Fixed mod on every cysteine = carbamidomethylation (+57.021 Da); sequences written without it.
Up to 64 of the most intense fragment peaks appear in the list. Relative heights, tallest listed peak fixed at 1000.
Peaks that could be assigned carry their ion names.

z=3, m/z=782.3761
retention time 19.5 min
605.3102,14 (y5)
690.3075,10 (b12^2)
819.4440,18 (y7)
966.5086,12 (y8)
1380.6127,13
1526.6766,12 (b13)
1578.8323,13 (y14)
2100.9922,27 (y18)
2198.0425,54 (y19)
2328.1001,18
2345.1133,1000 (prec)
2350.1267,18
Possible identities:
1. FPYDEDVGKQEAFTILESEK: very likely, 90%
Theoretical neutral mass: 2344.1111 Da
Matched intensity: 96%
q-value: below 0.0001
Source protein: Vacuolar protein sorting/targeting protein VPS10 (PEP1, P32319)
Protein's organism: Saccharomyces cerevisiae

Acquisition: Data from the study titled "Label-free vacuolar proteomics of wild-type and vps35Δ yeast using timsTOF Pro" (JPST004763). Species of origin: Saccharomyces cerevisiae. The sample: strain: BY4741; material: isolated vacuoles; genotype: vps35 deletion; time: stationary phase. For digestion, trypsin was used. Instrument | timsTOF Pro.